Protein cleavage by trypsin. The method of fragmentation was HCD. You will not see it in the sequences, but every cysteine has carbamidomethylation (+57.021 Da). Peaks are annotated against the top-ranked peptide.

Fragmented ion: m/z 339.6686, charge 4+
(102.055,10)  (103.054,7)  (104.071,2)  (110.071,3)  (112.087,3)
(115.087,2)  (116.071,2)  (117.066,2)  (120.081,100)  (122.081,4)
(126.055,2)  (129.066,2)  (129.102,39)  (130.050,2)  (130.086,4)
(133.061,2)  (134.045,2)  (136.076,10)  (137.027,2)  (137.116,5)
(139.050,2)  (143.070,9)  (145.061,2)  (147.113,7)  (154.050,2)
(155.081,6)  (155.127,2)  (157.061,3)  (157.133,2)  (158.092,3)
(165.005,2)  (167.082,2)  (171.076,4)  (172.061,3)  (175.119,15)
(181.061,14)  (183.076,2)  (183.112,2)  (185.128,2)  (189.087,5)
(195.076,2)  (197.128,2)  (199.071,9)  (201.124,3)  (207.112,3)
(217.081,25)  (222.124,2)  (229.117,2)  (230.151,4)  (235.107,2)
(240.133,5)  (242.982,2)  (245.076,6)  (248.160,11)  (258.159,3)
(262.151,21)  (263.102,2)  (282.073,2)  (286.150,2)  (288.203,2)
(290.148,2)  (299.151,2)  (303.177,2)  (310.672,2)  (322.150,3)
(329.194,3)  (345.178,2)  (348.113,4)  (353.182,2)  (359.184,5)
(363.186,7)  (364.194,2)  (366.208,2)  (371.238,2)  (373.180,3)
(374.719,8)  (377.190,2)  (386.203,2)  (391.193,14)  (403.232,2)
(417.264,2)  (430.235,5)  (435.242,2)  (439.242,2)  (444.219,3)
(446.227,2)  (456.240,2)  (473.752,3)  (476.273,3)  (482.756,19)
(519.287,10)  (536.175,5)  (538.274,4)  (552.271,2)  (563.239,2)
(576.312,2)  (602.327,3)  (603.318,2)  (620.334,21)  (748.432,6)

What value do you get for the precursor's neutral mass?
1354.645 Da = 4 × (m/z − 1.00728).

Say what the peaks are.
y(1) at 175.119 | y(2) at 262.151 | y(3) at 391.193 | y(4) at 519.287 | y(5) at 620.334 | y(5)++ at 310.672 | y(6) at 748.432 | y(6)++ at 374.719 | y(7)++ at 439.242 | y(8)++ at 482.756 | b(2) at 263.102 | y(1)-NH3 at 158.092 | y(3)-H2O at 373.180 | y(5)-H2O at 602.327 | y(6)-NH3++ at 366.208 | y(7)-H2O++ at 430.235 | y(8)-H2O++ at 473.752 | y(9)-H2O++ at 538.274 | a(2) at 235.107 | int(ES-CO) at 189.087 | int(ES-H2O) at 199.071 | int(ES) at 217.081 | int(KT) at 230.151 | int(DE) at 245.076 | int(SEK) at 345.178 | int(SEKT) at 446.227 | E immonium at 102.055 | R-NH3 immonium at 112.087 | F immonium at 120.081

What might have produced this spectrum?
FDESEKTKESR
Confidence: almost certain

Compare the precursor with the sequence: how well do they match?
The computed m/z is 339.6664; the error is therefore +6.5 ppm.